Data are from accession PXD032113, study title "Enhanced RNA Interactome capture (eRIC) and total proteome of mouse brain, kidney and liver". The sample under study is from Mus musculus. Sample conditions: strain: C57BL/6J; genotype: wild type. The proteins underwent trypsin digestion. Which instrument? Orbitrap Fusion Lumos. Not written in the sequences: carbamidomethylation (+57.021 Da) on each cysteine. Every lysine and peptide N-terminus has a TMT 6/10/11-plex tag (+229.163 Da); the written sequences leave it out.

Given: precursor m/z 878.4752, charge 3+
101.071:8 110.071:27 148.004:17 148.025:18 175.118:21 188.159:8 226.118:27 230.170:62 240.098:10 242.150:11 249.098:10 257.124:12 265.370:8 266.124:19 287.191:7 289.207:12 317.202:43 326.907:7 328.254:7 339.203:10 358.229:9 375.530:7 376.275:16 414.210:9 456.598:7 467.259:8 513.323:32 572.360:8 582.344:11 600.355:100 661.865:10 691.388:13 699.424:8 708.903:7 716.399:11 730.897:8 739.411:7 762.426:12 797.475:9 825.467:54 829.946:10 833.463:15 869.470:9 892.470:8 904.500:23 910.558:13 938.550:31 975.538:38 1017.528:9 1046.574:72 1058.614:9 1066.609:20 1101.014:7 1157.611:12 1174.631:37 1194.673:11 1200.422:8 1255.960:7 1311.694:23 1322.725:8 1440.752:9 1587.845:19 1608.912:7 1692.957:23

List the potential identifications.
SPVSPQLQQQHQAAAAAFLQQR
Chance of being right: 0.99
Alternative assignments: -

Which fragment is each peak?
600.355 [b4]; 1046.574 [y10]; 230.170 [tag ion]; 825.467 [b6]; 317.202 [b1]; 975.538 [y9]; 1174.631 [y11]; 513.323 [b3]; 938.550 [b7]; 226.118 [PQ internal]; 110.071 [imm(H)]; 1311.694 [y12]; 904.500 [y8]; 175.118 [y1]; 1066.609 [b8]; 1587.845 [b12]; 266.124 [QH internal]; 833.463 [y7]; 910.558 [a7]; 691.388 [y5]; 1157.611 [y11-NH3]; 289.207 [a1]; 257.124 [QQ internal]; 762.426 [y6]; 242.150 [QL internal]; 1194.673 [b9]; 582.344 [b4-H2O]; 829.946 [b13++]; 339.203 [PQL internal]; 797.475 [a6]; 1017.528 [y18++]; 414.210 [y3-NH3]; 467.259 [PQLQ internal]; 572.360 [a4]; 1322.725 [b10]; 892.470 [b15-NH3++]; 101.071 [imm(Q)]

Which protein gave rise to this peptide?
Cytoplasmic polyadenylation element-binding protein 2 (Cpeb2, Q812E0), residues 21 to 42.

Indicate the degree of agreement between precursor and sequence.
Calc. m/z 878.4752, error 0.0 ppm.

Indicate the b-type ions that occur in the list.
b1, b3, b4, b6, b7, b8, b9, b10, b12 and b13.